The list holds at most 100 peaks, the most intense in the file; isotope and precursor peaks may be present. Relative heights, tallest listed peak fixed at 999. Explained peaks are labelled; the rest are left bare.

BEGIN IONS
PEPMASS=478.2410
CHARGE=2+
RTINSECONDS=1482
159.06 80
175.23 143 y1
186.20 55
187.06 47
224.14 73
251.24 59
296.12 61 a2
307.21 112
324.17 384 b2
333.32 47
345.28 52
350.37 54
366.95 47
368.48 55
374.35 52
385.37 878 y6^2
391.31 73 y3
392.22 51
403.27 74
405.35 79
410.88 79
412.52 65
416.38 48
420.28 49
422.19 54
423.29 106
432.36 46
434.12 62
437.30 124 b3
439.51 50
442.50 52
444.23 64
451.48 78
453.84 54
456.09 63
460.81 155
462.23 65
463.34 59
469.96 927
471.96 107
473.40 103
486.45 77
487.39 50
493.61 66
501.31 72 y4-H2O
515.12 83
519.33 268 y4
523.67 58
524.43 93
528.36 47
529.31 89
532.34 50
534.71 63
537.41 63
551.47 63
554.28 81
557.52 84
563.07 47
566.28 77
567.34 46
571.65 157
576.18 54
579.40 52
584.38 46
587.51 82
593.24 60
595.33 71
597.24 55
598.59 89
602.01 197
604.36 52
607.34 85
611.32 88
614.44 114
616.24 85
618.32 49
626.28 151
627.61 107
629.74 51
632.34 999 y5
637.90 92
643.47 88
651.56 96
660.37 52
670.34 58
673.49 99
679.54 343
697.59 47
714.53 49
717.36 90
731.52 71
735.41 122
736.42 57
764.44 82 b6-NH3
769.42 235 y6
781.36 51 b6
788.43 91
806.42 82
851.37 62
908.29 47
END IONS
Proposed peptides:
1. WHLQTDR (99%)
Mods: none
Theoretical neutral mass: 954.4672 Da
Precursor error: +0.3 ppm
Bond coverage: 5 of 6
Residues the ladder does not order: T5-D6

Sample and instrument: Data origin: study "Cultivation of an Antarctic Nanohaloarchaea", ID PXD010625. Sample details: run type: fraction series; organism: Candidatus Nanohaloarchaeum antarcticus with Halorubrum lacusprofundi (enrichment co-culture); material: cells (whole cell protein extract); extract: SDS-PAGE gel slice, in-gel trypsin digest; fraction: gel slice below 52 kDa. Proteolytic enzyme: trypsin. The instrument was Orbitrap Fusion Lumos. Expect fragment mass errors of up to 0.5 m/z.